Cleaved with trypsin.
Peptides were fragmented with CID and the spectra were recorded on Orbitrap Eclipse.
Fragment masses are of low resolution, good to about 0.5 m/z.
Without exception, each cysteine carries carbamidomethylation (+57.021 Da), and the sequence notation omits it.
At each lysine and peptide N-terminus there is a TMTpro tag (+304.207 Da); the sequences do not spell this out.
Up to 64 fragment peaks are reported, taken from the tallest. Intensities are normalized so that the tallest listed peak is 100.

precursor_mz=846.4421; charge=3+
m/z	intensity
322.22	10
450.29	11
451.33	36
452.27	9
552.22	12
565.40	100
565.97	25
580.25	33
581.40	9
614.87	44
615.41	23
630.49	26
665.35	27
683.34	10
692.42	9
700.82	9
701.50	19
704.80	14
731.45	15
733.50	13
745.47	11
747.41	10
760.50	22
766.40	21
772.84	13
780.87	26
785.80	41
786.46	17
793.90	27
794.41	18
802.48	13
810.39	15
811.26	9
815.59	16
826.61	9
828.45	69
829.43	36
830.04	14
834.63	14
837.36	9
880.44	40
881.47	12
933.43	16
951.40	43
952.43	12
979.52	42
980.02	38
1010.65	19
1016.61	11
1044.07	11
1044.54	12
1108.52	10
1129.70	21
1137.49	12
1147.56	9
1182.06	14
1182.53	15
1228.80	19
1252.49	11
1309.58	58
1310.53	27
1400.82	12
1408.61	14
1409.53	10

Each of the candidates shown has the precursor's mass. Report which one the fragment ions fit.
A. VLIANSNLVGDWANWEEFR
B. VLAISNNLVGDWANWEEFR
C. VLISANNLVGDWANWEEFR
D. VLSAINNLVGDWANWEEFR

The peptide is VLIANSNLVGDWANWEEFR (A). Match counts for b and y ions: 19 for A, 17 for B, 17 for C and 16 for D.

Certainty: secure, 99%
Peak annotations:
- 565.40: b8 2+
- 1309.58: y10
- 614.87: b9 2+
- 951.40: y7
- 979.52: b15 2+
- 880.44: y6
- 451.33: y3
- 580.25: y4
- 1310.53: y10 iso1
- 793.90: b12 2+
- 630.49: b3
- 766.40: y5
- 1129.70: b8
- 701.50: b4
- 1228.80: b9
- 933.43: y7-H2O
- 815.59: b5
- 1182.06: b18 2+
- 704.80: y11 2+
- 1408.61: y11
- 1137.49: y8
- 1400.82: b11
- 881.47: y6 iso1
- 952.43: y7 iso1
- 1044.54: b16 2+
- 1252.49: y9
- 1016.61: b7
- 322.22: y2
- 1108.52: b17 2+
- 1409.53: y11 iso1
- 452.27: y3 iso1
- 581.40: y4 iso1